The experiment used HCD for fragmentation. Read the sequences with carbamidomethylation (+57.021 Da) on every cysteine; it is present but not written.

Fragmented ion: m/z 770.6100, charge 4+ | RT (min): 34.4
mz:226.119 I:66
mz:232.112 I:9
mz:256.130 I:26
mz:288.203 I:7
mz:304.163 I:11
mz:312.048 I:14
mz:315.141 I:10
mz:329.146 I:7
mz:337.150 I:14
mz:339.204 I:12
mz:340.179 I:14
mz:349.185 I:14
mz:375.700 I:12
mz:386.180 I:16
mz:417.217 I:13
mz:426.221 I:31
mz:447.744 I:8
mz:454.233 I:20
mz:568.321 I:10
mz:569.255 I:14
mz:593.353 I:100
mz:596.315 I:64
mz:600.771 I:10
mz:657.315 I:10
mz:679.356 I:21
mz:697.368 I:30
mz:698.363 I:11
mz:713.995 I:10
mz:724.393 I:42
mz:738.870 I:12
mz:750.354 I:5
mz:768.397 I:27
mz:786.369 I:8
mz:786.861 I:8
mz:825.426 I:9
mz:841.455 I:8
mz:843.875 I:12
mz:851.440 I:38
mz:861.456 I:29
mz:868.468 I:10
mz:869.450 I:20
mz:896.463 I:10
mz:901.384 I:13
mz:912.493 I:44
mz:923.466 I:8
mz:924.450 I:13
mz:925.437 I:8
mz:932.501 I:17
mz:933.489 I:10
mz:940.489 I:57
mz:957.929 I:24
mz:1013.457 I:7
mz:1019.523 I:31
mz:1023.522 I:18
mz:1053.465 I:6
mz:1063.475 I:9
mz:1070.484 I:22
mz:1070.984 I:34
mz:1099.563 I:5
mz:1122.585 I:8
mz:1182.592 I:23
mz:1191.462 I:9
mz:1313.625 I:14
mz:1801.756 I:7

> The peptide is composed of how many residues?
Peptide length = 27 residues.

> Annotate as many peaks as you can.
- 288.203: y2 +LR
- 593.353: y5 +PAH
- 724.393: y6 +M
- 861.456: y7 +H
- 932.501: y8 +A
- 1019.523: y9 +S
- 1182.592: y10 +Y
- 1313.625: y11 +M
- 657.315: y11^2+
- 786.369: y13^2+ +EE
- 843.875: y14^2+ +D
- 1801.756: y15 +D
- 901.384: y15^2+
- 957.929: y16^2+ +L
- 1070.484: y18^2+ +PQ
- 713.995: y18^3+
- 315.141: b2 +(carb)-DR
- 386.180: b3 +A
- 596.315: b5 +PL
- 697.368: b6 +T
- 349.185: b6^2+
- 768.397: b7 +A
- 869.450: b8 +T
- 940.489: b9 +A
- 1013.457: y17-NH3^2+
- 679.356: b6-H2O
- 340.179: b6-H2O^2+
- 375.700: b7-H2O^2+
- 851.440: b8-H2O
- 426.221: b8-H2O^2+
- 923.466: b9-NH3
- 568.321: a5
- 841.455: a8
- 912.493: a9
- 226.119: internal-PQ
- 339.204: internal-PQL
- 454.233: internal-PQLD
- 569.255: internal-PQLDD
- 1070.984: y18^2+ M+1

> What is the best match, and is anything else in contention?
#1 (carb)-DRAPLTATAPQLDDEEMYSAHMPAHLR 0.90